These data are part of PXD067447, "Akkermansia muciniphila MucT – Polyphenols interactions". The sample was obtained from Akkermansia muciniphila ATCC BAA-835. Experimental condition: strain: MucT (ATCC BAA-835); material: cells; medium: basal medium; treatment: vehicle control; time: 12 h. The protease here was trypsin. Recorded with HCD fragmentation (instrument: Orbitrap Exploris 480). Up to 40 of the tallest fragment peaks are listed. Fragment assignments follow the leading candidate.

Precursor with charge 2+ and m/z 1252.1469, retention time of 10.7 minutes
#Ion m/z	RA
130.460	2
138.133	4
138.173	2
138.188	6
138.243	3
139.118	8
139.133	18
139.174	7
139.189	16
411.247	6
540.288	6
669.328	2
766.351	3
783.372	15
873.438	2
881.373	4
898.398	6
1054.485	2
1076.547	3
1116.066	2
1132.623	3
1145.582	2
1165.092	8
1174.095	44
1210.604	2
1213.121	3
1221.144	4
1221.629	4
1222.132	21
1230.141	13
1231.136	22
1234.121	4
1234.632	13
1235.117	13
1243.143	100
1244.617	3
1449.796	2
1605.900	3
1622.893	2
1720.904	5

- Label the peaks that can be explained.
  411.247: y3, 540.288: y4, 669.328: y5, 783.372: y6, 898.398: y7, 1054.485: y8, 1210.604: y9, 1076.547: y18^2, 873.438: b8, 1449.796: b13, 1605.900: b14, 1720.904: b15, 1165.092: b20^2, 766.351: y6-NH3, 881.373: y7-NH3, 1243.143: precursor-H2O^2

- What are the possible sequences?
  TLHPMVHGGLLHRRDNEEHVR
Probability: 99%

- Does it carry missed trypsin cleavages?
  The enzyme failed to cut after R13 and R14, giving a count of 2.